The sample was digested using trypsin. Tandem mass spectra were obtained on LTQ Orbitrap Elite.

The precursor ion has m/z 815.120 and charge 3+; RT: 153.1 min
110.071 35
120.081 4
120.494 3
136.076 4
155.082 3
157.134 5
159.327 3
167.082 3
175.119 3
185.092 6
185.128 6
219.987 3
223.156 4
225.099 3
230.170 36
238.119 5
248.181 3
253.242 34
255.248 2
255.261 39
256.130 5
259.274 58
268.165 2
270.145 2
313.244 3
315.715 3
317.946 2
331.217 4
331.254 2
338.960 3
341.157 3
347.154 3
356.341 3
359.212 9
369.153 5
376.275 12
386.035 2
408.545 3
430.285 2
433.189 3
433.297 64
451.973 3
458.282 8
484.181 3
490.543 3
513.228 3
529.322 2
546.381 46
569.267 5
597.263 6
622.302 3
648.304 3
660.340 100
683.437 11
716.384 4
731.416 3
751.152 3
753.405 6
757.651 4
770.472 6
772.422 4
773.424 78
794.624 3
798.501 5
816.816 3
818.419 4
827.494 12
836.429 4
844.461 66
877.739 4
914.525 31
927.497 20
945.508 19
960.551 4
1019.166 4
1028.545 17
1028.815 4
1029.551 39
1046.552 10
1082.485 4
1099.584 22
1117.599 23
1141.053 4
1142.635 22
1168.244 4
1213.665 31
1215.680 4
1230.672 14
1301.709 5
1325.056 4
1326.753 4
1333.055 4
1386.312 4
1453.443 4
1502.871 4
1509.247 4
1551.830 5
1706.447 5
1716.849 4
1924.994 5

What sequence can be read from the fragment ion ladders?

Precursor m/z 815.120 at 3+ works out to 2442.338 Da neutral mass.

y series from the C-terminal end, starting value H2O + H+ (19.018):
y1 376.275: +357.257 = K(+229.16)
y2 433.297: +57.022 = G
y3 546.381: +113.084 = L/I
y4 683.437: +137.056 = H
y5 770.472: +87.035 = S
y6 827.494: +57.022 = G
y7 914.525: +87.031 = S
y8 1029.551: +115.026 = D
y9 1142.635: +113.084 = L/I
y10 1213.665: +71.030 = A
y11 1326.753: +113.088 = L/I
Interval from the last y ion to the full peptide (MH+): 1116.59 = a stretch of undetermined residues

b-ion ladder, read starting at the N-terminus, from a single proton (1.007):
b1 359.212: +358.205 = E with the terminal +229.16
b2 458.282: +99.070 = V
b4 660.340: +202.058 = a gap that fits A + M, or D + S (order open)
b5 773.424: +113.084 = L/I
b6 844.461: +71.037 = A
b7 945.508: +101.047 = T
b8 1046.552: +101.044 = T
b9 1117.599: +71.047 = A
b10 1230.672: +113.073 = L/I
b11 1301.709: +71.037 = A

Together the steps give [+229.1629]-EV[202.058 Da]LATTALALDSGSHLGK[+229.1629], with each open stretch written as its mass. Leu and Ile weigh the same, so both are written L.

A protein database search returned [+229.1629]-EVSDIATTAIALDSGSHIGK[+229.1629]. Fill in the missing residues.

SD accounts for the 202.058 gap (calc. 202.059).
Peptide mass: 2442.337 Da (calculated).

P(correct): 99%
Assignments:
  110.071 immonium H
  157.134 int(IA-CO)
  185.128 int(IA)
  225.099 int(SH)
  230.170 whole tag
  331.217 a_1
  359.212 b_1
  369.153 int(SGSH)
  376.275 y_1
  430.285 a_2
  433.297 y_2
  458.282 b_2
  546.381 y_3
  660.340 b_4
  683.437 y_4
  770.472 y_5
  773.424 b_5
  827.494 y_6
  844.461 b_6
  914.525 y_7
  927.497 b_7-H2O
  945.508 b_7
  1028.545 b_8-H2O
  1029.551 y_8
  1046.552 b_8
  1099.584 b_9-H2O
  1117.599 b_9
  1142.635 y_9
  1213.665 y_10
  1230.672 b_10
  1301.709 b_11
  1326.753 y_11